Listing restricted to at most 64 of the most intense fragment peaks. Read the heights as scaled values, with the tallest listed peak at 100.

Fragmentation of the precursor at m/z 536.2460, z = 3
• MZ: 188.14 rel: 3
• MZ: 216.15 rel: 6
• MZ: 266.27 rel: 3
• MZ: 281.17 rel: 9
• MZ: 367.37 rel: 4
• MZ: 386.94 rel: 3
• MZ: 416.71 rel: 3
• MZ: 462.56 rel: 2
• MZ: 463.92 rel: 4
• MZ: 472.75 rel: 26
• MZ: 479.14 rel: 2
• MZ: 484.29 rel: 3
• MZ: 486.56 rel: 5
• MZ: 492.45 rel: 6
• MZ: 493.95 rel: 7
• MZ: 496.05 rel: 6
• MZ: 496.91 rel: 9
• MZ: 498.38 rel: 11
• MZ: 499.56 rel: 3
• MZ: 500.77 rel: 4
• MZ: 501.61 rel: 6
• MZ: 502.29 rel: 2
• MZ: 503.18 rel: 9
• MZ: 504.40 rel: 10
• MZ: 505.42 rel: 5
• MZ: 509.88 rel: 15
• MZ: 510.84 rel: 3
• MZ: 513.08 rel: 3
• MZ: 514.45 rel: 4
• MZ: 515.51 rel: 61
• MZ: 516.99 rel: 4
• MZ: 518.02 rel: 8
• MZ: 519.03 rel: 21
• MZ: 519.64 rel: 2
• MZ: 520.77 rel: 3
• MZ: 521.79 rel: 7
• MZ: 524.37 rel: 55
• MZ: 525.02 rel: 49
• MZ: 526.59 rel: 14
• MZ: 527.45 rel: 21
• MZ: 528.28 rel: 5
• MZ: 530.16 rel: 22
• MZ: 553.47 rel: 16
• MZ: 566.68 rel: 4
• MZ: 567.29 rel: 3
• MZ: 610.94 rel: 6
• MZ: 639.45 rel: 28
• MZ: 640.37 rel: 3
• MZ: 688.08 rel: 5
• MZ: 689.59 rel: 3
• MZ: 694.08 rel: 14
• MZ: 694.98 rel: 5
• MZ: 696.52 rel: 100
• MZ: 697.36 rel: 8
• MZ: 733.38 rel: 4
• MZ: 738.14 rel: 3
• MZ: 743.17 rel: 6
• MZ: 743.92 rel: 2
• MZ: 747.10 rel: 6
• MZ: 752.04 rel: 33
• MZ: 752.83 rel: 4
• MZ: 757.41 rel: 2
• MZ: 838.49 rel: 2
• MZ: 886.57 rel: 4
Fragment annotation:
m/z 696.52: y12++
m/z 639.45: y11++
m/z 553.47: y9++
m/z 498.38: y13+++
m/z 496.91: y8++
m/z 216.15: b2
m/z 610.94: y10++
m/z 733.38: y6
m/z 416.71: y7++
m/z 188.14: a2
m/z 502.29: b5
Rank 1: NTNGDLC[Carbamidomethyl]VSDNNKR
Estimated probability: 0.99
Modified residues: carbamidomethylation on C7
Calculated mass: 1605.7165 Da
Error: -0.2 ppm
Stretches of unproven order: S9-R14

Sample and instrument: The specimen is from Magallana gigas. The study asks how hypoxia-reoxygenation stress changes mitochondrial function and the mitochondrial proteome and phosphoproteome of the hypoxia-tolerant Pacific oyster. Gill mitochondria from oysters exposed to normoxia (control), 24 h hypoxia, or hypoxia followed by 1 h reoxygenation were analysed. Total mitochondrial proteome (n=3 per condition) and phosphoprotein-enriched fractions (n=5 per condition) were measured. The sample: material: gill mitochondria; extract: phosphoprotein-enriched mitochondrial proteins. Cleaved with trypsin. Fragmentation mode: CID. Low-resolution MS/MS; allow 0.5 m/z on fragment masses.